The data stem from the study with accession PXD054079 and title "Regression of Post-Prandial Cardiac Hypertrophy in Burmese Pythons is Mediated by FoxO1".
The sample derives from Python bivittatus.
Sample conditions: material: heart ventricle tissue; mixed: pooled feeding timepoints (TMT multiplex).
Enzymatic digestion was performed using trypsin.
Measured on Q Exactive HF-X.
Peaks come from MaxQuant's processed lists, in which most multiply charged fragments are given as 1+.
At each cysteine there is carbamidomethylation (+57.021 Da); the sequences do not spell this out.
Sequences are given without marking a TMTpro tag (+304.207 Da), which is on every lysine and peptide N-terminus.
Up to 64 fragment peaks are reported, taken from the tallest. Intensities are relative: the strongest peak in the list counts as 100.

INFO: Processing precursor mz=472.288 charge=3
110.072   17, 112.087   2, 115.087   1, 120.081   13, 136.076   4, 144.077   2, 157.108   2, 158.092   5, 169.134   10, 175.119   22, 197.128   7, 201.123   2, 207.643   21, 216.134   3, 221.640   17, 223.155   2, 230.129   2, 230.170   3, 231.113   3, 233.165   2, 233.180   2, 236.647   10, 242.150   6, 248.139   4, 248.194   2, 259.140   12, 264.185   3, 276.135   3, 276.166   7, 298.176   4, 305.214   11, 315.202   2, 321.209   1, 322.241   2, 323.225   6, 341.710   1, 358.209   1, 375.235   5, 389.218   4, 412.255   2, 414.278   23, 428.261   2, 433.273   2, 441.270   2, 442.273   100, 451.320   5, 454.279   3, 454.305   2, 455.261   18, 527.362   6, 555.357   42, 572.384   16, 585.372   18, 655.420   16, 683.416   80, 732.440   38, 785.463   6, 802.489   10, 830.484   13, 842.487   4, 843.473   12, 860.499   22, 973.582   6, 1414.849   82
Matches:
1. HIQFIPVTR [99%]
Calculated monoisotopic mass: 1413.8417 Da
Bond coverage: 8 of 8
Protein: Dystroglycan 1 (DAG1, A0A9F2KW30)
Position in protein: 708-716
Precursor neutral mass: 1413.842 Da
Order not shown by the fragments: none
Peak labels: 175.119 y1, 276.166 y2, 375.235 y3, 236.647 y4^2, 585.372 y5, 732.440 y6, 860.499 y7, 973.582 y8, 442.273 b1, 221.640 b1^2, 555.357 b2, 683.416 b3, 830.484 b4, 157.108 y1-18, 158.092 y1-17, 259.140 y2-17, 358.209 y3-17, 454.279 y4-18, 455.261 y4-17, 842.487 y7-18, 843.473 y7-17, 414.278 a1, 527.362 a2, 655.420 a3, 802.489 a4, 1414.849 prec, 169.134 int. PV-28, 197.128 int. PV, 201.123 int. VT, 242.150 int. IQ, 248.139 int. QF-28, 276.135 int. QF, 298.176 int. PVT, 389.218 int. IQF, 110.072 H immonium, 112.087 R-17 immonium, 120.081 F immonium, 305.214 tag ion